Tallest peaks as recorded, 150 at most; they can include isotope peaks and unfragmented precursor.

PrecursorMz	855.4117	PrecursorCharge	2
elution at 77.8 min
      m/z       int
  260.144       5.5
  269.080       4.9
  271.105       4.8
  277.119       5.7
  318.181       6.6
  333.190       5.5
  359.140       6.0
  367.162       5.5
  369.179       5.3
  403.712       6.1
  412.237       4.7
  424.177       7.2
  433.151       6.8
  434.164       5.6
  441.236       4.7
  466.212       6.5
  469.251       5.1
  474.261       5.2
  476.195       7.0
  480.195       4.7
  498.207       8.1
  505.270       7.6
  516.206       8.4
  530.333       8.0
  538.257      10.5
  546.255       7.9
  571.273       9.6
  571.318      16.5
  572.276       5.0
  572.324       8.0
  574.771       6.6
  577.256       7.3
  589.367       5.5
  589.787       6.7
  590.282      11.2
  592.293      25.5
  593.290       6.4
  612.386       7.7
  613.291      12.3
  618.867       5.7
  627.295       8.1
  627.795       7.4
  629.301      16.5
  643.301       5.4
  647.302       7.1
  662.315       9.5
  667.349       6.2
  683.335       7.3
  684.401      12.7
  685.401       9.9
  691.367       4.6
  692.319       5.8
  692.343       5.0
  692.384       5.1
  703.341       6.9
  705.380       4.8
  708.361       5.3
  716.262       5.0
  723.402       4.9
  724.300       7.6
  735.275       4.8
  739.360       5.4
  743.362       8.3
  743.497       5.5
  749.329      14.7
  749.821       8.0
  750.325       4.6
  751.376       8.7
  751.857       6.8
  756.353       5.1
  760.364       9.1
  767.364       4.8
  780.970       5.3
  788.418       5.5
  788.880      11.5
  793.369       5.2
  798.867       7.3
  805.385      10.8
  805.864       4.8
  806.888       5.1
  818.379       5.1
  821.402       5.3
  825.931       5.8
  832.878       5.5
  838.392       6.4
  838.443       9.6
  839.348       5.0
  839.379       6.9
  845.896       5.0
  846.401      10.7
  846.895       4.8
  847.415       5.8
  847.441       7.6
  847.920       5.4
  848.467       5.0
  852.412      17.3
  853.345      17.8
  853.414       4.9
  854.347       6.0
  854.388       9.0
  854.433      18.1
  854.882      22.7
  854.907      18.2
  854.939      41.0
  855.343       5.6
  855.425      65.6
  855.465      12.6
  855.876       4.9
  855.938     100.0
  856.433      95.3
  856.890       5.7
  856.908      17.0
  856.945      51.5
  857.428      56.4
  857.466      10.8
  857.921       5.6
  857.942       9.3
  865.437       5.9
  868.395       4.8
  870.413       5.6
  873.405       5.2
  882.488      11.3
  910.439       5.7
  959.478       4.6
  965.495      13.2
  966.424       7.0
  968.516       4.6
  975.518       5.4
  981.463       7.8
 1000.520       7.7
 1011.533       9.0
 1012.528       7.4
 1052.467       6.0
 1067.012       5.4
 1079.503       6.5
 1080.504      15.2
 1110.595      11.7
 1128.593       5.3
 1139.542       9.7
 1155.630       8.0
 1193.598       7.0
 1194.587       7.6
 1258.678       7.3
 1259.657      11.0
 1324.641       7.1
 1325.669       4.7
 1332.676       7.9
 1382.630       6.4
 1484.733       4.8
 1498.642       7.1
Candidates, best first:
  VLDGADC[Propionamide]IM[Oxidation]LSGETAK (probable)
Matched intensity: 9%
Measured neutral mass: 1708.809 Da
Specificity: one end was not made by the enzyme
Order not shown by the fragments: G4-D6, S11-K16
Assignments: 571.273 b(6); 572.276 b(6) isotope; 592.293 y(6); 593.290 y(6) isotope; 705.380 y(7); 749.329 y(14)²⁺; 788.418 y(8)-CH4SO; 805.864 y(15)²⁺; 846.401 parent-H2O²⁺; 852.412 y(8); 853.414 y(8) isotope; 965.495 y(9); 1139.542 y(10); 1382.630 y(13)

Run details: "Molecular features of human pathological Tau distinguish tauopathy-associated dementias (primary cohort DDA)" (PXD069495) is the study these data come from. Taxon: Homo sapiens. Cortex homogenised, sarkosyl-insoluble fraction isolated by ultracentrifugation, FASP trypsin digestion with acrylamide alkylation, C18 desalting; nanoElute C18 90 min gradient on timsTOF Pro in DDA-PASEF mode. Experimental condition: material: cerebral cortex; clinical group: chronic traumatic encephalopathy; extract: sarkosyl-insoluble fraction. The enzyme used for digestion was trypsin. Mass spectrometer: timsTOF Pro.